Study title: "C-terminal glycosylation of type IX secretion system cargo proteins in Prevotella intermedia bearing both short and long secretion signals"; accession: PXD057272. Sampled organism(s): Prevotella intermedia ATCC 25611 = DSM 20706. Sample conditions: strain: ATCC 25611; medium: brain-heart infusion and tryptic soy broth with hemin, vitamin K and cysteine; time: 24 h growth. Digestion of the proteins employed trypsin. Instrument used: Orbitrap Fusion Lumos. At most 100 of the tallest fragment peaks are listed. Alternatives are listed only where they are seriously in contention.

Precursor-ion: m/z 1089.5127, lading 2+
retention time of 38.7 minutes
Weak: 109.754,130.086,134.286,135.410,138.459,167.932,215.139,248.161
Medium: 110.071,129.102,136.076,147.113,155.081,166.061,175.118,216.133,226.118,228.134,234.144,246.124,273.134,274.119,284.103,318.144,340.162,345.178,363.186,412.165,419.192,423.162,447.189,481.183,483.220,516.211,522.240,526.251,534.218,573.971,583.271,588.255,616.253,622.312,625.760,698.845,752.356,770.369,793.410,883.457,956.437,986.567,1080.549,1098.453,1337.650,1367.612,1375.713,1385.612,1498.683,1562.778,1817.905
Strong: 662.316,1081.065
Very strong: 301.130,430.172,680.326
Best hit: YHEWPQNETSLIPGYESK
Assignment confidence: very strong, 99%
Other possibilities: n/a
Modifications: none | Monoisotopic mass: 2177.0065 Da
Annotated peaks:
m/z 110.071: imm. H
m/z 129.102: y1-H2O
m/z 130.086: y1-NH3
m/z 136.076: imm. Y
m/z 147.113: y1
m/z 155.081: int(PG)
m/z 216.133: y2-H2O
m/z 226.118: int(PQ)
m/z 234.144: y2
m/z 273.134: a2
m/z 301.130: b2
m/z 318.144: int(PGY)
m/z 340.162: int(PQN)
m/z 345.178: y3-H2O
m/z 363.186: y3
m/z 412.165: b3-H2O
m/z 430.172: b3
m/z 447.189: int(PGYE)
m/z 526.251: y4
m/z 534.218: int(PGYES)
m/z 583.271: y5
m/z 588.255: a4
m/z 616.253: b4
m/z 662.316: y6-H2O
m/z 680.326: y6
m/z 793.410: y7
m/z 1337.650: y12
m/z 1367.612: b11-H2O
m/z 1385.612: b11
m/z 1498.683: b12
m/z 1562.778: y14